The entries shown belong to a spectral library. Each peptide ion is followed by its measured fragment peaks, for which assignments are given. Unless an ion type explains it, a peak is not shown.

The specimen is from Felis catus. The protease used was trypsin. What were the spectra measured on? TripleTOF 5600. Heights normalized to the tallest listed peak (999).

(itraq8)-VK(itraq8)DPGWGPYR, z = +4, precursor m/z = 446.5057
127.0865  202 "int. PG-CO"
136.0761  141 "imm Y"
155.0823  246 "int. PG"
159.0918  999 "imm W"
175.1188  297 "y1"
338.1844  185 "y2"
404.2766  377 "b1"
418.2122  161 "y3-NH3"
435.2347  355 "y3"
475.2314  218 "y4-NH3"
492.2548  960 "y4"
548.3313  126 "int. K(itraq8)D"
678.3328  272 "y5"
735.3469  250 "y6"
832.4051  192 "y7"
836.5754  109 "b2"
951.6062  527 "b3"
1105.6652  81 "b5"
Estimated probability: 99%